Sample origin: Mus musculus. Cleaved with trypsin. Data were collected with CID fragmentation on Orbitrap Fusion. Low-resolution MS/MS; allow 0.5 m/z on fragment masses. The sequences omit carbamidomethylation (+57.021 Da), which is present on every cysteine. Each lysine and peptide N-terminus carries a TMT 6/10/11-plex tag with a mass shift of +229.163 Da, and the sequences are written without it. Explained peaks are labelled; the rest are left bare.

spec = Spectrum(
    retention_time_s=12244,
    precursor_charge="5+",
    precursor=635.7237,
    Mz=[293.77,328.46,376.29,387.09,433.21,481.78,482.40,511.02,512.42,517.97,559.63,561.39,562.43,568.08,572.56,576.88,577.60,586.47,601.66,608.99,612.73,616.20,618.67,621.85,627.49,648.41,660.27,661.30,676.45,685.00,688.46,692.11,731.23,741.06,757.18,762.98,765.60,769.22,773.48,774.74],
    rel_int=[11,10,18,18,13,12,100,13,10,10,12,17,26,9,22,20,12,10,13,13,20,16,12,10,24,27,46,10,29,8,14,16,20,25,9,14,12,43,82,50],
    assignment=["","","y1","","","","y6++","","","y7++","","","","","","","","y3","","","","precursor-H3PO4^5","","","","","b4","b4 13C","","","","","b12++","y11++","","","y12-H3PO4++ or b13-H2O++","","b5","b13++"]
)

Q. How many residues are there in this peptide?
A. A total of 25 residues.

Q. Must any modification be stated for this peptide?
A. Yes, namely phosphorylation on S22.

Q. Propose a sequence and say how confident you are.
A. SDVEIPATVTAFSFEDDSAPLS[Phospho]PLK [0.98]

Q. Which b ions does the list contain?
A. b4, b5, b12 and b13.